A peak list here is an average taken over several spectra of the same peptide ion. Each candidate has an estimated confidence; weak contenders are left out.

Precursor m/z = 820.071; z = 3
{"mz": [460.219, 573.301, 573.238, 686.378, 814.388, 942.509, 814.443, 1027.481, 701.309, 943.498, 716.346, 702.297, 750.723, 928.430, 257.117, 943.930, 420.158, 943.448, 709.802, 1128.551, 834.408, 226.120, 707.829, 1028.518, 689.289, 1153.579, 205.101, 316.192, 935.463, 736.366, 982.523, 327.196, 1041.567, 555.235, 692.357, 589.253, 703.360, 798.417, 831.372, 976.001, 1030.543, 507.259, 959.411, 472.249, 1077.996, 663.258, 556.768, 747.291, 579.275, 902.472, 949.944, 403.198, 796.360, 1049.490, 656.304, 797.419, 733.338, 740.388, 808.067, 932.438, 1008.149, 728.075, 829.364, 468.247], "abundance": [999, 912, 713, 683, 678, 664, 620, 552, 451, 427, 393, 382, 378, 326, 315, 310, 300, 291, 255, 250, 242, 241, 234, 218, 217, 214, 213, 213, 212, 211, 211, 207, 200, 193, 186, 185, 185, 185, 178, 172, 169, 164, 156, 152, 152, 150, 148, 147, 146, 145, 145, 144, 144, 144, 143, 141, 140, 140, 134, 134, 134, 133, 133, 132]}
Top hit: DTADK(ac)QINVTC(cam)EVQQLLGNNR, 55%; alternatively (ac)-DTADKQINVTC(cam)EVQQLLGNNR, 45%
Localization is not certain.
Source protein: ATP synthase subunit beta, chloroplastic (atpB, P00827)
Protein positions: 53-73
Taxon: Zea mays
Fragment ions (top candidate): 257.117 -> internal-QQ; 327.196 -> internal-INV; 403.198 -> y3+; 460.219 -> y4+; 555.235 -> b5-H2O+; 573.238 -> b5+; 573.301 -> y5+; 686.378 -> y6+; 701.309 -> b6+; 707.829 -> y12-NH3++; 716.346 -> y12++; 796.360 -> b7-H2O+; 797.419 -> y7-NH3+; 814.388 -> b7+; 814.443 -> y7+; 928.430 -> b8+; 942.509 -> y8+; 943.448 -> b16++; 943.498 -> y16++; 1027.481 -> b9+; 1028.518 -> b18++; 1041.567 -> y9+; 1128.551 -> b10+; 1153.579 -> y10-NH3+

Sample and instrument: The biological material was derived from Zea mays. MS2 fragmentation method: CID.